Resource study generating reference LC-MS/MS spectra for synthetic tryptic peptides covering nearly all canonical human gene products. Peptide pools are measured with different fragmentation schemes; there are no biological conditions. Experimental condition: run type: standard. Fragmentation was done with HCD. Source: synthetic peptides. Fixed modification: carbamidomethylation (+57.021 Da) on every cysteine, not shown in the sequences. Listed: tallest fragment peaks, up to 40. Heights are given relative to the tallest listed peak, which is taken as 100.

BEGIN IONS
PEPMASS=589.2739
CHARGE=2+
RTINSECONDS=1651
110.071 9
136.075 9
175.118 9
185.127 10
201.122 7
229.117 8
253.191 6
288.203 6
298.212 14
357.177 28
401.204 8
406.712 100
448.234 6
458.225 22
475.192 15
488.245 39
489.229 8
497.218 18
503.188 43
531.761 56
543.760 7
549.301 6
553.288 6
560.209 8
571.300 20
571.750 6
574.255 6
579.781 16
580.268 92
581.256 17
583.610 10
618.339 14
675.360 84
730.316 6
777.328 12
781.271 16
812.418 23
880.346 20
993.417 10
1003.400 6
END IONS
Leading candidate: DSYHGGLCLR
ID confidence: very strong, 99%
PTMs: only the fixed ones | Formula: C49H76N16O16S | Calculated monoisotopic mass: 1176.5346 Da | Error: -1.1 ppm | Intensity explained: 64% | Bond coverage: 8 of 9 | Precursor neutral mass: 1176.533 Da | Stretches of unproven order: G6-L7
Peak identities: imm(H) = 110.071; imm(Y) = 136.075; y1 = 175.118; y2 = 288.203; y7++ = 406.712; y3 = 448.234; a4 = 475.192; y8++ = 488.245; b4 = 503.188; y9++ = 531.761; b5 = 560.209; precursor-H2O++ = 580.268; y5 = 618.339; y6 = 675.360; b7 = 730.316; y7 = 812.418